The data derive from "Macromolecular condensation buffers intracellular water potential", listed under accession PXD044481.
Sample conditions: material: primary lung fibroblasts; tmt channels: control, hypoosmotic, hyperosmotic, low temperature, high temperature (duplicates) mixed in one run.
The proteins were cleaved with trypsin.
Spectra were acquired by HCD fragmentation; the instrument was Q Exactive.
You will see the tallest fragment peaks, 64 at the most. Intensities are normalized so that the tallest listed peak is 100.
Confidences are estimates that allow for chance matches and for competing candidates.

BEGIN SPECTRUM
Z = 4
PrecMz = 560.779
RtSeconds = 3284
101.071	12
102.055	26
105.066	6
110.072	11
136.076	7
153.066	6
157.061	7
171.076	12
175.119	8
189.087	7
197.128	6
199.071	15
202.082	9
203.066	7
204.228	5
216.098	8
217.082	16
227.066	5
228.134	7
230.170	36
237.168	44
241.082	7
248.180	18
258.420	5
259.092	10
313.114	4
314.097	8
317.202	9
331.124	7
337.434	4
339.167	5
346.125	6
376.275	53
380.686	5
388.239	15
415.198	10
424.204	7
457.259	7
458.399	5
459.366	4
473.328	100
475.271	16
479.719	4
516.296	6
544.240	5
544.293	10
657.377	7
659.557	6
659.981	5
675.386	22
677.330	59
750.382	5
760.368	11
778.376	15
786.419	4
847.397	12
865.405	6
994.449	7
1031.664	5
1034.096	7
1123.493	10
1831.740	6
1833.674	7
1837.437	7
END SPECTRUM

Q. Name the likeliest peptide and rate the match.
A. (tmt)-SASSDTSEELNSQDSPK(tmt)
P(correct): 0.99
Runners-up: none close

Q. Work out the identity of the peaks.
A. 101.071: Imm-Q, 102.055: Imm-E, 171.076: int. TS-H2O, 189.087: int. TS, 199.071: int. DT-H2O, 202.082: int. NS, 203.066: int. SD, 216.098: int. SQ, 217.082: int. DT, 228.134: int. LN, 230.170: tag ion, 237.168: y2^2+, 241.082: int. EE-H2O, 259.092: int. EE, 313.114: int. SQD-H2O, 317.202: b1, 331.124: int. SQD, 346.125: int. SEE, 376.275: y1, 388.239: b2, 457.259: b3-H2O, 473.328: y2, 475.271: b3, 544.293: b4-H2O, 657.377: y4-H2O, 675.386: y4, 677.330: b5, 750.382: a6, 760.368: b6-H2O, 778.376: b6, 786.419: y5-NH3, 847.397: b7-H2O, 865.405: b7, 994.449: b8, 1123.493: b9

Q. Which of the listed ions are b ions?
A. b1, b2, b3, b5, b6, b7, b8 and b9.

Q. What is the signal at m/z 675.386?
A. At m/z 675.386 the ion is y4, which denotes the last 4 residues (DSPK), charge 1+.

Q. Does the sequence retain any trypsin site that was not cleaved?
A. No.

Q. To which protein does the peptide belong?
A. Na(+)/H(+) exchange regulatory cofactor NHE-RF1 (Nherf1, P70441), residues 283 to 299.